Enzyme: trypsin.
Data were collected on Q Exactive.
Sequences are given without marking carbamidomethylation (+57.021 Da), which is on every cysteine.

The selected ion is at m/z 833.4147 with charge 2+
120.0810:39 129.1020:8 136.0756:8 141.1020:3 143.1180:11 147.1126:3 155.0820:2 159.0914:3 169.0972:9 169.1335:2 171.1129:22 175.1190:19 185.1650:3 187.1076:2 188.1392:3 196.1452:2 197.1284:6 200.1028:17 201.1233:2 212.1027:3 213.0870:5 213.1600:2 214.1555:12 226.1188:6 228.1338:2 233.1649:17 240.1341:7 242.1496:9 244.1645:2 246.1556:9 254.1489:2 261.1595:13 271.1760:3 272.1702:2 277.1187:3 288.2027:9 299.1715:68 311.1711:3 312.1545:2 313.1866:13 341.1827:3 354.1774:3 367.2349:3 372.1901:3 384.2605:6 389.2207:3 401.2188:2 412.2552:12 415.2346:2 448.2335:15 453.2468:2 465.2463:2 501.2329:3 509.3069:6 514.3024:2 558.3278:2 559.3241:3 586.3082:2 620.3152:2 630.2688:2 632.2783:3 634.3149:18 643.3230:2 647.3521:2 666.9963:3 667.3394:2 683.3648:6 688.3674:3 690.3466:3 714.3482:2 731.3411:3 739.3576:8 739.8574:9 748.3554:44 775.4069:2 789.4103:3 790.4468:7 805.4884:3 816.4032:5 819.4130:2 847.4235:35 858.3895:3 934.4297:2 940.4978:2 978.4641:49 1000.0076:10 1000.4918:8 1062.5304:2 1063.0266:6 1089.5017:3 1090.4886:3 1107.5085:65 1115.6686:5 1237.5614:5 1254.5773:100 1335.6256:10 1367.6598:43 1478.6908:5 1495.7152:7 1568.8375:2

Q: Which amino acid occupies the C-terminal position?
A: R, that is, arginine.

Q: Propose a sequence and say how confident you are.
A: VAQLFEMVNWCIR [99%]

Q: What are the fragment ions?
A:
175.1190	y1
288.2027	y2
448.2335	y3
634.3149	y4
748.3554	y5
847.4235	y6
978.4641	y7
1107.5085	y8
1254.5773	y9
1367.6598	y10
1495.7152	y11
171.1129	b2
299.1715	b3
412.2552	b4
559.3241	b5
688.3674	b6
819.4130	b7
1089.5017	y8-H2O
1090.4886	y8-NH3
1478.6908	y11-NH3
739.3576	y11-H2O^2
143.1180	a2
271.1760	a3
384.2605	a4
200.1028	int AQ
214.1555	int QL-CO
233.1649	int LF-CO
242.1496	int QL
261.1595	int LF
277.1187	int FE
313.1866	int AQL
389.2207	int QLF
120.0810	Imm-F
159.0914	Imm-W
739.8574	y11-H2O^2 M+1